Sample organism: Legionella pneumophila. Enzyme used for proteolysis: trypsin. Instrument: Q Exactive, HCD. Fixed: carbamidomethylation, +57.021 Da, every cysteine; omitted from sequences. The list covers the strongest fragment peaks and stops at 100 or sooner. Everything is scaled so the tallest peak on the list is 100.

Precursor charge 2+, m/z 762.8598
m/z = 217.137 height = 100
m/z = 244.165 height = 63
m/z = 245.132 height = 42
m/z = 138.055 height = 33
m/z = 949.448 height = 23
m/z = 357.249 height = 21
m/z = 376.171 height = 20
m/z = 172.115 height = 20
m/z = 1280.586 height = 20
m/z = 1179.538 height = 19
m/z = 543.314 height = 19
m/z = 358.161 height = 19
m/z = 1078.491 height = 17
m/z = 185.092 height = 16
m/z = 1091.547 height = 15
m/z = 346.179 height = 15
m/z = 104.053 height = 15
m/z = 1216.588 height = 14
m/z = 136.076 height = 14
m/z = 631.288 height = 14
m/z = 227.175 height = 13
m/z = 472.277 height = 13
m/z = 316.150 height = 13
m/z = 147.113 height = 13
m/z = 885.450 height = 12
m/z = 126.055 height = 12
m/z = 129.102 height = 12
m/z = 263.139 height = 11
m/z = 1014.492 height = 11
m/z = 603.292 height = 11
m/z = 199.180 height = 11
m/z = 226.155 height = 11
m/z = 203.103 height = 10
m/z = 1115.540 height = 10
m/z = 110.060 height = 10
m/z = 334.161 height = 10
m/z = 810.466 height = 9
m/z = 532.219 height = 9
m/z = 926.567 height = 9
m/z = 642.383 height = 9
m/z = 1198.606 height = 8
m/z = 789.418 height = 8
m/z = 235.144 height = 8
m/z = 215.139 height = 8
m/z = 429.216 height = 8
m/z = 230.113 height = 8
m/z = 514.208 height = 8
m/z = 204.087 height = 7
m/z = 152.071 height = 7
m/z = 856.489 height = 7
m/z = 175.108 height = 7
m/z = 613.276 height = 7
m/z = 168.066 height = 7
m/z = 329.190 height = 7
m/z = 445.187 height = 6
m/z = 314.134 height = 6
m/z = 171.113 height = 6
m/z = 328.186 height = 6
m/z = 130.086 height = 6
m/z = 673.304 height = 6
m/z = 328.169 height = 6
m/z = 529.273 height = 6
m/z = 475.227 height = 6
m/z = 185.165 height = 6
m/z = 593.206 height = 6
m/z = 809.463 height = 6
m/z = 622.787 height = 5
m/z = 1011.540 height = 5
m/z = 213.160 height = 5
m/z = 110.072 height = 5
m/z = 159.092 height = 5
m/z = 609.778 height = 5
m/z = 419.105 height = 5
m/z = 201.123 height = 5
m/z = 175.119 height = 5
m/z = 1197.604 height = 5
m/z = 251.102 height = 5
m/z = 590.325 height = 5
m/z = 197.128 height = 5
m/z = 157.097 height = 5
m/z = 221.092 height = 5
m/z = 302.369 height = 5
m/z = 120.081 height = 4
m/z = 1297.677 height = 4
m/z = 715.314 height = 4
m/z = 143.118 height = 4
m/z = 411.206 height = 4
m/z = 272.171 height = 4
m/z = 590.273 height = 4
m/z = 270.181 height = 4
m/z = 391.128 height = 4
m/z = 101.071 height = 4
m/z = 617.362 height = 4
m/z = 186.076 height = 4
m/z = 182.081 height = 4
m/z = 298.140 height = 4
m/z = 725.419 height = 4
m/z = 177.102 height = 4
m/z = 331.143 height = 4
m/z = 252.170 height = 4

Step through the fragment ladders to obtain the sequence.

The precursor ion (m/z 762.8598, charge 2+) has a neutral mass of 1523.705 Da.

y series, C-terminal end first, starting from the mass of water plus a proton (19.018):
y1 147.113: +128.095 = K
y2 244.165: +97.052 = P
y3 357.249: +113.084 = L/I
y4 472.277: +115.028 = D
y5 543.314: +71.037 = A
y6 642.383: +99.069 = V
y7 789.418: +147.035 = M(+15.99)
y8 949.448: +160.030 = C(+57.02)
y9 1078.491: +129.043 = E
y10 1179.538: +101.047 = T
y11 1280.586: +101.048 = T
Mass difference, last y ion to MH+: 244.13 = a gap that may be F + P, or L/I + M (this step gives no order)

b fragments, read from the N-terminus, starting with one proton (1.007):
b2 245.132: +244.125 = a gap that may be F + P, or L/I + M (this step gives no order)
b3 346.179: +101.047 = T

Partial sequence: <244.125>TTECM[Oxidation]VADLPK. Mass does not tell L from I, so L stands for either.

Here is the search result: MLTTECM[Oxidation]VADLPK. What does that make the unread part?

244.125 = ML (calculated 244.125)
The whole peptide comes to 1523.703 Da, against 1523.705 measured.

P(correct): 0.99
Fragment ions: 147.11 -> y1, 244.17 -> y2, 357.25 -> y3, 472.28 -> y4, 543.31 -> y5, 642.38 -> y6, 789.42 -> y7, 949.45 -> y8, 475.23 -> y8^2, 1078.49 -> y9, 1179.54 -> y10, 590.27 -> y10^2, 1280.59 -> y11, 245.13 -> b2, 346.18 -> b3, 129.10 -> y1-H2O, 130.09 -> y1-NH3, 226.16 -> y2-H2O, 725.42 -> y7-CH4SO, 885.45 -> y8-CH4SO, 1014.49 -> y9-CH4SO, 1115.54 -> y10-CH4SO, 1216.59 -> y11-CH4SO, 328.17 -> b3-H2O, 429.22 -> b4-H2O, 217.14 -> a2, 391.13 -> internal-TEC, 104.05 -> Imm-M